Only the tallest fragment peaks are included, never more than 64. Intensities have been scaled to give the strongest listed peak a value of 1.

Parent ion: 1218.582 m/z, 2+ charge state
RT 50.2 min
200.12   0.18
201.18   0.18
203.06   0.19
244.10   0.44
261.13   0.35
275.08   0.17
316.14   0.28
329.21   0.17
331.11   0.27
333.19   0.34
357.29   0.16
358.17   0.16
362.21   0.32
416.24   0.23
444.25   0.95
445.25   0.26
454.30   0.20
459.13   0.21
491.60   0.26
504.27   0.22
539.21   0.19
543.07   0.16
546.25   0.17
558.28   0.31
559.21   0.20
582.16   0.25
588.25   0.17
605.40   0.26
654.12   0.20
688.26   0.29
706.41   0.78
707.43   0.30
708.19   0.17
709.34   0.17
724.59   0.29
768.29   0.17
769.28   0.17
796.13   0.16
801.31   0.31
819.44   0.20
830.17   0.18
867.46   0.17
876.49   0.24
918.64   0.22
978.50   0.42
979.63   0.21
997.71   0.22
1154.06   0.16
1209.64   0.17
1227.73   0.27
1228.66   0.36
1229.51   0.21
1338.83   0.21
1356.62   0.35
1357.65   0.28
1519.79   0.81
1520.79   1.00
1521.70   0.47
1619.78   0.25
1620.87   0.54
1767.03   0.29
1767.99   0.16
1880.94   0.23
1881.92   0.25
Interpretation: LSDQINFVYESYTGITNETNK 0.99
Bonds covered: 12 of 20
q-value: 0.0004
Protein match: Methyl-accepting chemotaxis sensory transducer (Ccel_2179, B8I488)
Location: 167-187
Assigned peaks: 201.18 -> b2; 261.13 -> y2; 316.14 -> b3; 362.21 -> y3; 416.24 -> a4; 444.25 -> b4; 445.25 -> b4 isotope; 539.21 -> b5-H2O; 588.25 -> y5-NH3; 605.40 -> y5; 688.26 -> y6-H2O; 706.41 -> y6; 707.43 -> y6 isotope; 819.44 -> y7; 876.49 -> y8; 1227.73 -> y11; 1356.62 -> y12; 1357.65 -> y12 isotope; 1519.79 -> y13

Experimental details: The sample: organism: Ruminiclostridium cellulolyticum + Desulfovibrio vulgaris + Methanospirillum hungatei + Methanosaeta concilii; strain: H10 + Hildenborough + JF-1 + GP6; material: cells (quad-culture cell pellet); medium: modified VM medium with 10 g/L cellulose. The proteins underwent trypsin digestion. Mass spectrometer: LTQ Orbitrap Elite. Fragmentation method: HCD. Low-resolution MS/MS; allow 0.5 m/z on fragment masses.